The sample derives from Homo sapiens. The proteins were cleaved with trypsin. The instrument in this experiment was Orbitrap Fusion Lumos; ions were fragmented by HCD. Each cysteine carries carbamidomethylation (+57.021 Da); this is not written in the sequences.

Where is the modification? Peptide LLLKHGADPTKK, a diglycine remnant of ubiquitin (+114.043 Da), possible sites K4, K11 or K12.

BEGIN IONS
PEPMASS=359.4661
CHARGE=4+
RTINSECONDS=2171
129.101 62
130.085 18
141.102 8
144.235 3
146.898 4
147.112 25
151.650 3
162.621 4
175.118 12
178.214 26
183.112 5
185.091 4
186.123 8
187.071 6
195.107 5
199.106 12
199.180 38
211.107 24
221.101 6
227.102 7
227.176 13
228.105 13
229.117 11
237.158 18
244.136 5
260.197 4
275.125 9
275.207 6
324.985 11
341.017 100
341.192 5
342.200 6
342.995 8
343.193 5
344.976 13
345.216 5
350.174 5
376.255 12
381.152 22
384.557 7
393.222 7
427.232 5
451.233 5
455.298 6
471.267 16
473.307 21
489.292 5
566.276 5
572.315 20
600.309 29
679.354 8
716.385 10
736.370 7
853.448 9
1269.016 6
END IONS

The modification must be on K4, not on K11, to fit y4²⁺ at 237.158, y3 at 376.255 and y4 at 473.307. Ion evidence (y1 at 147.112, y4²⁺ at 237.158 and y4 at 473.307) fits K4, not K12. The modification is on K4: LLLK[+114.0429]HGADPTKK.

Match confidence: 99%
Fragment annotation: 147.112 y1 | 275.207 y2 | 376.255 y3 | 473.307 y4 | 237.158 y4²⁺ | 716.385 y7 | 853.448 y8 | 427.232 y8²⁺ | 227.176 b2 | 129.101 y1-H2O | 130.085 y1-NH3 | 455.298 y4-H2O | 572.315 b10-NH3²⁺ | 199.180 a2 | 381.152 internal-HGAD